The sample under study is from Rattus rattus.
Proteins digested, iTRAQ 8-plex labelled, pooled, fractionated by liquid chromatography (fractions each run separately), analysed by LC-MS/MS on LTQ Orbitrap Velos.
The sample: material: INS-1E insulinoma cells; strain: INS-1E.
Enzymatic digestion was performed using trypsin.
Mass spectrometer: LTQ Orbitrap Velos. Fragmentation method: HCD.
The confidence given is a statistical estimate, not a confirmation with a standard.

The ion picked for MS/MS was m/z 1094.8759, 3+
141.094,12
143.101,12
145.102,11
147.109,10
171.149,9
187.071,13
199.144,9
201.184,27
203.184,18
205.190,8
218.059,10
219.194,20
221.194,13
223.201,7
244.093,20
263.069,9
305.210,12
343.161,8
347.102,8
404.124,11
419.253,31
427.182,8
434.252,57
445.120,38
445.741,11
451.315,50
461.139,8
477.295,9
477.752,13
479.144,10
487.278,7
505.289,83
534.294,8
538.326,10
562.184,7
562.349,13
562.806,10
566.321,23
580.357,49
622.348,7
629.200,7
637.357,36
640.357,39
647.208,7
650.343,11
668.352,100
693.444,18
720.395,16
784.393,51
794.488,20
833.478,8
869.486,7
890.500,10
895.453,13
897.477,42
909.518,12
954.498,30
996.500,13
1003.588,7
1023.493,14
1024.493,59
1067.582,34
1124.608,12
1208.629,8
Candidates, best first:
  [iTRAQ8plex]-NFAM[Oxidation]IGLGC[Carbamidomethyl]GEGGEVVVTDM[Oxidation]DTIEK[iTRAQ8plex], weak
  [iTRAQ8plex]-NFAM[Oxidation]IGLGC[Carbamidomethyl]GEGGEITVTDMDTIEK[iTRAQ8plex], weak
Assigned peaks, taking the likeliest candidate: b4 (784.393), y1 (451.315), y2 (580.357), b5 (897.477), b3 (637.357), b7 (1067.582), b1 (419.253), b6 (954.498), b2 (566.321), int GEG (244.093), y4 (794.488), y3 (693.444), b4-CH4SO (720.395), y2-H2O (562.349), cleaved tag (305.210), y5 (909.518), b8 (1124.608), int GC[Carbamidomethyl]GE (404.124), int TDM[Oxidation]D (479.144), a2 (538.326), b6-CH4SO (890.500), int C[Carbamidomethyl]GE (347.102), y8-CH4SO (1208.629), b5-CH4SO (833.478), int GGEV (343.161), a5 (869.486), b7-CH4SO (1003.588)